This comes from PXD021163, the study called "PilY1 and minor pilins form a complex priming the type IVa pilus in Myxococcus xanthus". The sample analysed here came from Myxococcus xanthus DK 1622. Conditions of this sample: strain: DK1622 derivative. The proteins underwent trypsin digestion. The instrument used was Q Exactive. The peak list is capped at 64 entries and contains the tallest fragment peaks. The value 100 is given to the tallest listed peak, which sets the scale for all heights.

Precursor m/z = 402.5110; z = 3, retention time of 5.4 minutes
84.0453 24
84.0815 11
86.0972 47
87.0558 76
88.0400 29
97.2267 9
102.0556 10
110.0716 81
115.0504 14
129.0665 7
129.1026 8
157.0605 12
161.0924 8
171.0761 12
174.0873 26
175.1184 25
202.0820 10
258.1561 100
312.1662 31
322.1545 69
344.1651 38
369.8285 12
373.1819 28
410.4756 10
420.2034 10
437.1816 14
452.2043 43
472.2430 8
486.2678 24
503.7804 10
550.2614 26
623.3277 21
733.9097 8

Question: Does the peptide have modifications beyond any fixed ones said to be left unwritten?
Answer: Yes, this peptide carries oxidation on M9.

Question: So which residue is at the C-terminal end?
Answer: Arginine, symbol R.

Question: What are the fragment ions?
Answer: 175.1184 = y1, 322.1545 = y2, 437.1816 = y3, 550.2614 = y4, 344.1651 = y5++, 452.2043 = y7++, 202.0820 = b2, 258.1561 = y2-CH4SO, 373.1819 = y3-CH4SO, 486.2678 = y4-CH4SO, 623.3277 = y5-CH4SO, 312.1662 = y5-CH4SO++, 420.2034 = y7-CH4SO++, 87.0558 = a1, 174.0873 = a2, 84.0453 = imm. E-H2O, 86.0972 = imm. L/I, 88.0400 = imm. D, 102.0556 = imm. E, 110.0716 = imm. H

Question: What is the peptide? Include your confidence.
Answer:
1) NSTSEHIDM(ox)R - 0.99

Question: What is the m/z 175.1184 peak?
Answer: The ion y1 gives the peak at m/z 175.1184; it corresponds to the last residue (R), charge 1+.